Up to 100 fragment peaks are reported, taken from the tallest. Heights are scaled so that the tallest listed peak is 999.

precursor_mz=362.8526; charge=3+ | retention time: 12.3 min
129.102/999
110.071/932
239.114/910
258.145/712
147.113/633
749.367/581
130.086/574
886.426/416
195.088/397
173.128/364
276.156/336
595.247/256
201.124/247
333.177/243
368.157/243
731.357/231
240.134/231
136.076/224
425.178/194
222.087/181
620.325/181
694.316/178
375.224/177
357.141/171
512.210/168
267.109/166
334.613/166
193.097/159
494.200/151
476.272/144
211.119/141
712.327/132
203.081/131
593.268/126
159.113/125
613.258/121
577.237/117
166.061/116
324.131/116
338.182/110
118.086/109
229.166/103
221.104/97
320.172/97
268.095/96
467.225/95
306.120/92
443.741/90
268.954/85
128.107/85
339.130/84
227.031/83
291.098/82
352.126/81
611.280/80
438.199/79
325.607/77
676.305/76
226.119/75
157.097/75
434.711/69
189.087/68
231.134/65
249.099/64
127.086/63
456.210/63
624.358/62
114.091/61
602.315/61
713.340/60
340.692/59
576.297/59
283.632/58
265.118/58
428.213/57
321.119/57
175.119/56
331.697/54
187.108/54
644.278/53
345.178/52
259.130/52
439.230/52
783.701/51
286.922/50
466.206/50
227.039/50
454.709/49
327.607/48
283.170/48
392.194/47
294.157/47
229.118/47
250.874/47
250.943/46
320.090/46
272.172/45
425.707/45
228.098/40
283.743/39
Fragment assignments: [(147.113, "y1 +K"), (276.156, "y2 +E"), (375.224, "y3 +V"), (476.272, "y4 +T"), (620.325, "y6 +GS"), (749.367, "y7 +E"), (886.426, "y8 +H"), (201.124, "b2 +VT"), (338.182, "b3 +H"), (467.225, "b4 +E"), (611.280, "b6 +GS"), (712.327, "b7 +T"), (129.102, "y1-H2O"), (130.086, "y1-NH3"), (258.145, "y2-H2O"), (259.130, "y2-NH3"), (602.315, "y6-H2O"), (731.357, "y7-H2O"), (434.711, "y8-H2O²⁺"), (320.172, "b3-H2O"), (593.268, "b6-H2O"), (694.316, "b7-H2O"), (173.128, "a2"), (439.230, "a4"), (189.087, "int. ST"), (211.119, "int. TH-CO"), (221.104, "int. TH-H2O"), (229.118, "int. VE"), (239.114, "int. TH"), (249.099, "int. HE-H2O"), (267.109, "int. HE"), (306.120, "int. HEG-H2O"), (324.131, "int. HEG"), (345.178, "int. GSTV"), (368.157, "int. THE"), (425.178, "int. THEG"), (110.071, "immonium H")]
Best match: VTHEGSTVEK
Conf.: confident
Modified residues: none | Theoretical neutral mass: 1085.5353 Da | Bonds covered: 7 of 9 | Order not shown by the fragments: V1-T2, G5-S6

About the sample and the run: The sample was sourced from Homo sapiens. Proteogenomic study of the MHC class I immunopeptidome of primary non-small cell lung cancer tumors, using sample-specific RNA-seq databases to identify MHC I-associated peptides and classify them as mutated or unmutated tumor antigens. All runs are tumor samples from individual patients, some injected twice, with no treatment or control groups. Experimental condition: material: lung tumor tissue; clinical group: non-small cell lung carcinoma; extract: MHC class I immunoprecipitation (W6/32), eluted peptides. The workflow contained no protease digestion step. Data were collected on orbitrap.